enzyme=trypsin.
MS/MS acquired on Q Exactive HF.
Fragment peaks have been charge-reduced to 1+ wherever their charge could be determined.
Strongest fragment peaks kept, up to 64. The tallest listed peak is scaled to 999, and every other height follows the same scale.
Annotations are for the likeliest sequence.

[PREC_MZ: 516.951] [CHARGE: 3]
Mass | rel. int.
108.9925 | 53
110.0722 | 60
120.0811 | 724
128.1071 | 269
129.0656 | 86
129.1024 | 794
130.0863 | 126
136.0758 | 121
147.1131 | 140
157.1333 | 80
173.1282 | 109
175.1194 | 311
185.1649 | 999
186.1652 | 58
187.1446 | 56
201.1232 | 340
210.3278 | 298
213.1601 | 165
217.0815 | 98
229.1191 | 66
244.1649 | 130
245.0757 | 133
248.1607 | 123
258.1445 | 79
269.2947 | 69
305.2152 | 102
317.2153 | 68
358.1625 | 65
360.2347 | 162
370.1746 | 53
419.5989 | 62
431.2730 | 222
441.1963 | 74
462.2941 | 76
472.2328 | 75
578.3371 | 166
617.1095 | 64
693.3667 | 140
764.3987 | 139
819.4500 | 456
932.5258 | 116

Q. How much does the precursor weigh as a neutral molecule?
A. Neutral mass: 1547.831 Da; formula: (m/z − 1.00728) × 3.

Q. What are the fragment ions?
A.
  120.0811 imm(F)
  201.1232 a2
  175.1194 y1
  431.2730 y4
  578.3371 y5
  360.2347 y3
  693.3667 y6
  764.3987 y7
  472.2328 b4
  229.1191 b2

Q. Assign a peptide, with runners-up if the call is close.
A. DLKDVTLADFAGKR
Reliability: near certain, 99%